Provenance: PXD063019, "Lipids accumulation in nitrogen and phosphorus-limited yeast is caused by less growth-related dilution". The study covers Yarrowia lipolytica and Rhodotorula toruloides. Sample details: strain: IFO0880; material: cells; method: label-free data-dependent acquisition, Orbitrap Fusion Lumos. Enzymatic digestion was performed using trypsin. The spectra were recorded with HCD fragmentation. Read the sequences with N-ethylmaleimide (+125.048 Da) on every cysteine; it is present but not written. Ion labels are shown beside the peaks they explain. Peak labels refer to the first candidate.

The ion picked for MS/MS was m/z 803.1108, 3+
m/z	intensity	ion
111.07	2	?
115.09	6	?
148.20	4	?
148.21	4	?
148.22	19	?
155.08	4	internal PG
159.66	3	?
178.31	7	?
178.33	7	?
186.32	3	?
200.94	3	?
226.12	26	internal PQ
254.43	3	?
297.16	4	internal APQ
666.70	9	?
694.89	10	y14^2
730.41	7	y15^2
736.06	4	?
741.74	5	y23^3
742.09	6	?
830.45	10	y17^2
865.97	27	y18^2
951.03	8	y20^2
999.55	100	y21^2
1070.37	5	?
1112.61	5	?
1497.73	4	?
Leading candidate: LAPQPGIAAEAPQPTAAAAPVPGRR (fairly high)
Theoretical neutral mass: 2406.3132 Da
Mass error: -1.1 ppm
Share of listed intensity explained: 68%
Backbone bonds with an ion: 7 of 24